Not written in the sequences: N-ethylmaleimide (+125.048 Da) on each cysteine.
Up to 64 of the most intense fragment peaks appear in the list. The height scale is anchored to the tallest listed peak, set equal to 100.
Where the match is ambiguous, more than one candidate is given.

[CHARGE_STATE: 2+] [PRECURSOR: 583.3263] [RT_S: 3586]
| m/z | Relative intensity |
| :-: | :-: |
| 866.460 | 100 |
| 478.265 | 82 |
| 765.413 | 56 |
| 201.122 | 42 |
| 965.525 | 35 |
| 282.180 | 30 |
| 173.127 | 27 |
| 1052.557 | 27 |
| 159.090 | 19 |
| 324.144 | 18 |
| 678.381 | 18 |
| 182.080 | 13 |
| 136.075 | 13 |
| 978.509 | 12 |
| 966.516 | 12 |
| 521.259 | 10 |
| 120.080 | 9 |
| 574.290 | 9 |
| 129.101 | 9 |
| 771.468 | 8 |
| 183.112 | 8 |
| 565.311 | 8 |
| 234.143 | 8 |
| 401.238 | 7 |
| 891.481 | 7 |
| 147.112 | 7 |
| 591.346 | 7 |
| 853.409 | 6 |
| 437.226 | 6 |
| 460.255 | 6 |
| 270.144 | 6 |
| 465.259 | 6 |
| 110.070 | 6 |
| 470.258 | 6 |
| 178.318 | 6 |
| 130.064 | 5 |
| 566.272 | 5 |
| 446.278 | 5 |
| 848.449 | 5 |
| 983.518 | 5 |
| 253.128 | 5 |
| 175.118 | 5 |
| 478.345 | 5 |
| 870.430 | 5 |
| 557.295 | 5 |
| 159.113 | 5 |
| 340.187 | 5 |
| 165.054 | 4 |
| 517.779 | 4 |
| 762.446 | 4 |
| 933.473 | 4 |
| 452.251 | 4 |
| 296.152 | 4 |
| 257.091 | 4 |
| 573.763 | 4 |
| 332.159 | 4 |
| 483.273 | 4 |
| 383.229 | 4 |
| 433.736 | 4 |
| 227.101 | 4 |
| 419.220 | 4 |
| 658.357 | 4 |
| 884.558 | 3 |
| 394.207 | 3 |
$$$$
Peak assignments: 147.112: y1 +K, 234.143: y2 +S, 478.265: y4 +PF, 591.346: y5 +I, 678.381: y6 +S, 765.413: y7 +S, 866.460: y8 +T, 433.736: y8^2, 965.525: y9 +V, 483.273: y9^2, 1052.557: y10 +S, 201.122: b2 +LS, 401.238: b4 +VT, 129.101: y1-18, 460.255: y4-18, 848.449: y8-18, 517.779: y10-18^2, 183.112: b2-18, 282.180: b3-18, 383.229: b4-18, 470.258: b5-18, 557.295: b6-18, 173.127: a2, 332.159: internal PFS, 120.080: immonium F
Likeliest peptide: LSVTSSIPFSK
Assignment confidence: almost certain
Calculated monoisotopic mass: 1164.6390 Da | Explained intensity: 66% | Backbone bonds with an ion: 9 of 10 | Precursor neutral mass: 1164.638 Da | Residues the ladder does not order: P8-F9

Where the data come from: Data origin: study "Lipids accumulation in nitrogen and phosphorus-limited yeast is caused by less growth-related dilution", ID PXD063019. Species listed for the study: Yarrowia lipolytica and Rhodotorula toruloides. Sample details: strain: IFO0880; material: cells; method: label-free data-dependent acquisition, Orbitrap Fusion Lumos. Enzymatic digestion was performed using trypsin. These are HCD spectra.